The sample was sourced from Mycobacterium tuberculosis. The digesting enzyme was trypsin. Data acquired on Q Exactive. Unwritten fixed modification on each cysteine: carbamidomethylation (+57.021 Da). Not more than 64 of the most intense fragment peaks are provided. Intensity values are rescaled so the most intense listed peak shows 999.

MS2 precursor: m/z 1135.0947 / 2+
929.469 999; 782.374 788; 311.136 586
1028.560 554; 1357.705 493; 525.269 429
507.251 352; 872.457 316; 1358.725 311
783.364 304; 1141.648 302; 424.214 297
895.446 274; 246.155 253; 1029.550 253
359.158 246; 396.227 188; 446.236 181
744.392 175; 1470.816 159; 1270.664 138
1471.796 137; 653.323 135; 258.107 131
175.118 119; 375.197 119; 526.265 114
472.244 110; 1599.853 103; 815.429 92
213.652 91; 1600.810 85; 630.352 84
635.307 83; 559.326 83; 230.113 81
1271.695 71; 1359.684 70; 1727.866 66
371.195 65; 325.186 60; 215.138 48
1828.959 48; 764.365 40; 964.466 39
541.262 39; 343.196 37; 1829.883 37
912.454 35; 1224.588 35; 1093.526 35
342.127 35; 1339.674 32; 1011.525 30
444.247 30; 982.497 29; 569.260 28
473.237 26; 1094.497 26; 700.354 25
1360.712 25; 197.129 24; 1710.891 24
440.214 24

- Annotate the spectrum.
  175.118: y1; 246.155: y2; 375.197: y3; 446.236: y4; 559.326: y5; 630.352: y6; 744.392: y7; 815.429: y8; 872.457: y9; 929.469: y10; 1028.560: y11; 1141.648: y12; 1270.664: y13; 1357.705: y14; 1470.816: y15; 1599.853: y16; 1727.866: y17; 1828.959: y18; 1710.891: b17; 912.454: y10-NH3; 1011.525: y11-NH3; 1339.674: y14-H2O; 311.136: b3-NH3; 424.214: b4-NH3; 525.269: b5-NH3; 653.323: b6-NH3; 782.374: b7-NH3; 895.446: b8-NH3; 982.497: b9-NH3; 1224.588: b11-NH3; 197.129: int(IT-H2O); 215.138: int(IT); 230.113: int(TQ); 258.107: int(QE); 325.186: int(QIT-H2O); 343.196: int(QIT); 359.158: int(TQE); 371.195: int(QEI)

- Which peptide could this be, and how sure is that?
  QAQITQEISEIVGGANALAEAR [0.99]

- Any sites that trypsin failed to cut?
  Missed sites: 0.

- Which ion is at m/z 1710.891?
  At m/z 1710.891: b17, corresponding to the first 17 residues (QAQITQEISEIVGGANA), charge 1+.

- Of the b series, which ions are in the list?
  b17.